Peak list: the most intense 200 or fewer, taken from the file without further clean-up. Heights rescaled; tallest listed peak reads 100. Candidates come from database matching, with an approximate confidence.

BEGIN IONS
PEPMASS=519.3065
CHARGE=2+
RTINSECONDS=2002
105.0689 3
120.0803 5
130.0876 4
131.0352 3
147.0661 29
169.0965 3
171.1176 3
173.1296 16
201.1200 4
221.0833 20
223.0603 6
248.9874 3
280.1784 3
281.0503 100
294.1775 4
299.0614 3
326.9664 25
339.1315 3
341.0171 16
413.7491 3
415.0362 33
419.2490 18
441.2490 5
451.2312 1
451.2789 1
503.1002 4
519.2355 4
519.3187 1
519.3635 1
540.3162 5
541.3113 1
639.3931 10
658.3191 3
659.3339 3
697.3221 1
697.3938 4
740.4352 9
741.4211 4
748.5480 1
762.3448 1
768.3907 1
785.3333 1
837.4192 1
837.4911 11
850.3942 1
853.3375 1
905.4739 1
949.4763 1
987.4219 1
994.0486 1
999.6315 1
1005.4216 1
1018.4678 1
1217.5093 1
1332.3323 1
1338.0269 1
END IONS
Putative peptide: SIPTVVFFK - 99%
Chemical formula: C52H80N10O12; Calculated mass: 1036.5957 Da; Bond coverage: 6 of 8; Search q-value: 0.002; Source protein: Uncharacterized protein LOC101512346 (LOC101512346, A0A1S2XFX0); Taxon: Cicer arietinum; Observed mass: 1036.598 Da; Order not fixed by the main ion series: S1-I2, F8-K9
Fragment assignments:
- y7²⁺, 419.2490
- a2, 173.1296
- y7, 837.4911
- y5, 639.3931
- y6, 740.4352
- y4, 540.3162
- Imm-F, 120.0803
- y3, 441.2490
- y1-NH3, 130.0876
- b2, 201.1200
- y2, 294.1775

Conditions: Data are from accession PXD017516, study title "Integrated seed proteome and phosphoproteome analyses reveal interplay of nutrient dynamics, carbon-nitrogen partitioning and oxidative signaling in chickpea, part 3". The sample comes from Cicer arietinum. Phenol extraction with methanolic ammonium acetate precipitation, TFE-based in-solution trypsin digestion, TiO2 phosphopeptide enrichment; LC-MS/MS on TripleTOF 6600. The sample was digested using trypsin. Spectra from TripleTOF 6600.